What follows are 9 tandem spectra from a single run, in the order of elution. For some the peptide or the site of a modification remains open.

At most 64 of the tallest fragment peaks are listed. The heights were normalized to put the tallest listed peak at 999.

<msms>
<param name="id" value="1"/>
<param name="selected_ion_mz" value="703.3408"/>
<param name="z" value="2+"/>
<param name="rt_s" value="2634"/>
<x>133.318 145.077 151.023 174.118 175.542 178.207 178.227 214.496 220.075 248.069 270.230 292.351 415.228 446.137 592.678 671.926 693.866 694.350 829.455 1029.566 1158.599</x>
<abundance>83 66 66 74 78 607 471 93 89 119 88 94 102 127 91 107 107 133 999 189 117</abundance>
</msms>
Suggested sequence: C(cam)SESIPK(gg)DSLR (prob. 90%)
Precursor error: +0.2 ppm | Observed mass: 1404.667 Da
Peak assignments: a2 220.075 | b2 248.069 | y6^2 415.228 | b4-H2O 446.137 | y6 829.455 | y8 1029.566 | y9 1158.599

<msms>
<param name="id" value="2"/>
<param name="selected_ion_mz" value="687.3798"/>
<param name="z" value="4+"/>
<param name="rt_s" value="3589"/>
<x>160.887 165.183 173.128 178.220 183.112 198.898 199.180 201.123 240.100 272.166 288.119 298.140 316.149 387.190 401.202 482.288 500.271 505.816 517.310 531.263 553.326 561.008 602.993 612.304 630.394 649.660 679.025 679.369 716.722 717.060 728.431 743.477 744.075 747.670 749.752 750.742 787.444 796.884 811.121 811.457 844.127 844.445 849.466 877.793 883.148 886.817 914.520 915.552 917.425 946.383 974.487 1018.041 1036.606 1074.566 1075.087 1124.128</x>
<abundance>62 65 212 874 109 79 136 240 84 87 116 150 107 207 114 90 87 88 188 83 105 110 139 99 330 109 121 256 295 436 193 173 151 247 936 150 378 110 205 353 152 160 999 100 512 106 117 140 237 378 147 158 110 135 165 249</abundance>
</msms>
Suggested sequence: VTDAIVLLDREQGGKDK(gg)LQAHGIR (prob. 70%); else VTDAIVLLDREQGGK(gg)DKLQAHGIR (prob. 15%)
Observed mass: 2745.490 Da
Peak assignments (top candidate): a2 173.128 | b2-H2O 183.112 | b2 201.123 | int(TDA) 288.119 | b3-H2O 298.140 | b3 316.149 | b4 387.190 | int(TDAI) 401.202 | y4 482.288 | b5 500.271 | y5 553.326 | y15^3 602.993 | y17^3 679.025 | y18^3 716.722 | y18^3+i 717.060 | y19^3 749.752 | y20^3 787.444 | y21^3 811.121 | y21^3+i 811.457 | y22^3 849.466 | y23^3 883.148 | y17^2 1018.041 | y8 1036.606 | y18^2 1074.566 | y19^2 1124.128

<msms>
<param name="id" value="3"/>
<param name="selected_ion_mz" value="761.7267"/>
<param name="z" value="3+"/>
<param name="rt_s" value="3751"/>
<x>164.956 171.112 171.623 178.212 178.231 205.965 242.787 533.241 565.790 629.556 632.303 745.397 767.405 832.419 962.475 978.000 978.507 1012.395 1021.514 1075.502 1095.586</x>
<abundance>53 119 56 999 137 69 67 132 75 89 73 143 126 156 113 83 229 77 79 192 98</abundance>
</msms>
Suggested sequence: VAASPK(gg)SPTAALNESLVEC(cam)PK (prob. 90%)
Precursor error: +0.3 ppm | Observed mass: 2282.158 Da
Peak assignments: b2 171.112 | y4 533.241 | y5 632.303 | y6 745.397 | y7 832.419 | y17^2 978.000 | y18^2 1021.514 | y9 1075.502 | b11 1095.586

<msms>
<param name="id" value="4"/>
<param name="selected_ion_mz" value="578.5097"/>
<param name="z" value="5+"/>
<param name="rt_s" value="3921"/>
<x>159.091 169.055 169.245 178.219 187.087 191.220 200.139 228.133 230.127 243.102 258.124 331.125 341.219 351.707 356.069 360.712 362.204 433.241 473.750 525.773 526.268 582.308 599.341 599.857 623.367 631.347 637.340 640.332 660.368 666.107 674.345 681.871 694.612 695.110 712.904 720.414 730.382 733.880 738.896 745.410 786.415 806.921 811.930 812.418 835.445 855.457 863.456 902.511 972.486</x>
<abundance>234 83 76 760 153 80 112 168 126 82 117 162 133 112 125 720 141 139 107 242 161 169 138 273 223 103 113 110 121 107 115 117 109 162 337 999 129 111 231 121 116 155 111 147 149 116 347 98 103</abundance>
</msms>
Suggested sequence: LNLLAHSRPPVPEWDISQDPPK(gg)HK (prob. 70%); else LNLLAHSRPPVPEWDISQDPPKHK(gg) (prob. 20%)
Observed mass: 2887.512 Da
Peak assignments (top candidate): immonium W 159.091 | a2 200.139 | b2 228.133 | int(SQD) 331.125 | b3 341.219 | y5^2 360.712 | y8^2 525.773 | y9^2 582.308 | b11^2 599.857 | y4 623.367 | b13^2 712.904 | y5 720.414 | y20^3 812.418 | y6 835.445 | b15^2 863.456

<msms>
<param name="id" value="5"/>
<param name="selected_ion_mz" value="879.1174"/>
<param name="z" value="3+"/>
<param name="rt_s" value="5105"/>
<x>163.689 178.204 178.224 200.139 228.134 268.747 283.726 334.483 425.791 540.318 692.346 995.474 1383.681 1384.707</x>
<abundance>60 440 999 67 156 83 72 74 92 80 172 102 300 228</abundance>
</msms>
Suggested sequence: NIIQQAIDAGEVPSYNAFVK(gg)ESK (prob. 45%); else NIIQQAIDAGEVPSYNAFVKESK(gg) (prob. 15%); else something unlisted (prob. 40%)
Observed mass: 2634.330 Da
Peak assignments (top candidate): a2 200.139 | b2 228.134 | y11^2 692.346 | y11 1383.681

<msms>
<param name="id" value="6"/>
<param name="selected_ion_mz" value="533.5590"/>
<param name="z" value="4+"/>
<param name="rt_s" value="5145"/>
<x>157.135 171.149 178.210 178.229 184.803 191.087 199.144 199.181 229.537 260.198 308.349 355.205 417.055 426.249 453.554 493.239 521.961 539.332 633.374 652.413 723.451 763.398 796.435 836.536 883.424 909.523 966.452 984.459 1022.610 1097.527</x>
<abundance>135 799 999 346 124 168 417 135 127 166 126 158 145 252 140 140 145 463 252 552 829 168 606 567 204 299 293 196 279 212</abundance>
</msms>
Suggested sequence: VVVK(gg)APDEETLIALLAHAK (prob. 90%)
Precursor error: +1.0 ppm | Observed mass: 2130.207 Da
Peak assignments: a2 171.149 | b2 199.144 | y3 355.205 | y4 426.249 | y5 539.332 | y6 652.413 | y7 723.451 | y15^2 796.435 | y8 836.536

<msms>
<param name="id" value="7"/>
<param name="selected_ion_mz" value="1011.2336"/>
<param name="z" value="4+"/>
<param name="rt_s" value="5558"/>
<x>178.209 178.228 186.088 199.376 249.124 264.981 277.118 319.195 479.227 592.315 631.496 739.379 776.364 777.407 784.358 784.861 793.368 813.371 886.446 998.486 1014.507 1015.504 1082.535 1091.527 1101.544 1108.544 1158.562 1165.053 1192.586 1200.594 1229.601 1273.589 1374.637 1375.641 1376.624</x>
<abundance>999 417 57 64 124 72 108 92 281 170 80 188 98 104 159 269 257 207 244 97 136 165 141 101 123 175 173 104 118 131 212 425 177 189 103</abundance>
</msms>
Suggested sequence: FDDENLIRK(gg)HTGSGILSM(ox)ANAGPNTNGSQFFIC(cam)TAK (prob. 90%)
Precursor error: -1.4 ppm | Observed mass: 4040.905 Da
Peak assignments: y3 319.195 | y4 479.227 | y5 592.315 | y6 739.379 | y14-NH3^2 784.358 | y14-NH3^2+i 784.861 | y7 886.446 | y8 1014.507 | y8+i 1015.504 | y9 1101.544 | b19^2 1108.544 | y10 1158.562 | b21-NH3^2 1192.586 | b22^2 1229.601

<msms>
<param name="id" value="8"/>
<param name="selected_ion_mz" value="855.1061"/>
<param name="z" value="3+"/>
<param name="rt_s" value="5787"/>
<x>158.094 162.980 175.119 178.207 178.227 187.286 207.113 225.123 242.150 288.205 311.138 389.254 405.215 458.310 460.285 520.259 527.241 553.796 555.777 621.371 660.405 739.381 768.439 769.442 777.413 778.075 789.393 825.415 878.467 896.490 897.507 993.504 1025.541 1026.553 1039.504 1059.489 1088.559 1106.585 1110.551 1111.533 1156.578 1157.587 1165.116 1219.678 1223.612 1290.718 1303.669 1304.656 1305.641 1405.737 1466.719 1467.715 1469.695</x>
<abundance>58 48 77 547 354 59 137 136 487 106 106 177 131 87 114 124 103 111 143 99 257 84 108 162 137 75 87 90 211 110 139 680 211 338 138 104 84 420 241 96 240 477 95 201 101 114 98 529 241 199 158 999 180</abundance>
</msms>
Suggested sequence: YAPTEAQLNAVDALIDSMSLAK(gg)K (prob. 75%); else YAPTEAQLNAVDALIDSMSLAKK(gg) (prob. 15%)
Observed mass: 2562.296 Da
Peak assignments (top candidate): a2 207.113 | y2 389.254 | y3 460.285 | y9^2 553.796 | y5 660.405 | y7 878.467 | y8 993.504 | y9-H2O 1088.559 | y9 1106.585 | y21-NH3^2 1156.578 | y21^2 1165.116 | y10 1219.678 | y11 1290.718 | y12 1405.737

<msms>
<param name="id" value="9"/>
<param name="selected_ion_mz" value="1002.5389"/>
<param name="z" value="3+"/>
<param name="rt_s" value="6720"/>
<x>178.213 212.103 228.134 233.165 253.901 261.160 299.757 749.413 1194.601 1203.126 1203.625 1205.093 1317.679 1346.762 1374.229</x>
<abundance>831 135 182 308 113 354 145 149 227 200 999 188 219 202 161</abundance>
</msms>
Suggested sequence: LFIGGLPNYLNDDQVK(gg)ELLTSFGPLK (prob. 60%); else something unlisted (prob. 40%)
Observed mass: 3004.595 Da
Peak assignments: int(IGG) 228.134 | a2 233.165 | b2 261.160 | y7 749.413 | y20-NH3^2 1194.601 | y20^2 1203.126 | b12 1317.679 | y11 1346.762

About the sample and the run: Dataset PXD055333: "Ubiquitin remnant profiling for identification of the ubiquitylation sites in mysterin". This sample is of Homo sapiens origin. Experimental condition: strain: HEK293T; material: cells; genotype: mysterin RING finger mutant (H4014N) overexpression; extract: K-ε-GG ubiquitin remnant peptide enrichment. Digestion protease: trypsin. Fragmentation by HCD; spectra measured on Orbitrap Fusion Lumos.